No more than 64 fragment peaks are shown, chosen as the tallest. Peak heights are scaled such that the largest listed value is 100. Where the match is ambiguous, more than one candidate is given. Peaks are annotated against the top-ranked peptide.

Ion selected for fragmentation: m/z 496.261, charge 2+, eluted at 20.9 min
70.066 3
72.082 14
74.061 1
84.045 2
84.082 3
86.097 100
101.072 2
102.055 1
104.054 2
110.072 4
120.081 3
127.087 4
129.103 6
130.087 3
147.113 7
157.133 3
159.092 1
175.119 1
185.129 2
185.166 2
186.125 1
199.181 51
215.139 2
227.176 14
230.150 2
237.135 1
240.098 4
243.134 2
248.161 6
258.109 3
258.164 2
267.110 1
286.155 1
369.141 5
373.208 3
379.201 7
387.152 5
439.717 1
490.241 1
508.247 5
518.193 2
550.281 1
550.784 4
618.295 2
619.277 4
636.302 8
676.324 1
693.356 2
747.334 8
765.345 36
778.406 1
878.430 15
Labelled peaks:
147.113 → y1 +K
248.161 → y2 +T
379.201 → y3 +M
508.247 → y4 +E
636.302 → y5 +Q
765.345 → y6 +E
878.430 → y7 +L
439.717 → y7++
227.176 → b2 +LL
129.103 → y1-H2O
130.087 → y1-NH3
230.150 → y2-H2O
490.241 → y4-H2O
618.295 → y5-H2O
619.277 → y5-NH3
747.334 → y6-H2O
199.181 → a2
215.139 → LE-CO internal
240.098 → EQ-H2O internal
243.134 → LE internal
258.109 → EQ internal
369.141 → EQE-H2O internal
387.152 → EQE internal
518.193 → EQEM internal
74.061 → imm(T)
84.045 → imm(E-H2O)
84.082 → imm(K-NH3)
86.097 → imm(L/I)
101.072 → imm(Q)
102.055 → imm(E)
104.054 → imm(M)
Suggested sequence: LLEQEMTK
Confidence: high
Calculated monoisotopic mass: 990.5056 Da
Share of listed intensity explained: 85%
Cleavages seen: 7 of 7
Source protein: Probable Fe(2+)-trafficking protein (plu1168, Q7N7I1)
Location: 65-72
Species: Photorhabdus laumondii
Observed mass: 990.507 Da
Residues whose order the peaks leave open: none

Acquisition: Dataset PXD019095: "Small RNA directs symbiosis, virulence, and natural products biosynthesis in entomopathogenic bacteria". The material is from Photorhabdus laumondii. Protease for the digest: trypsin. For these measurements the instrument was Q Exactive.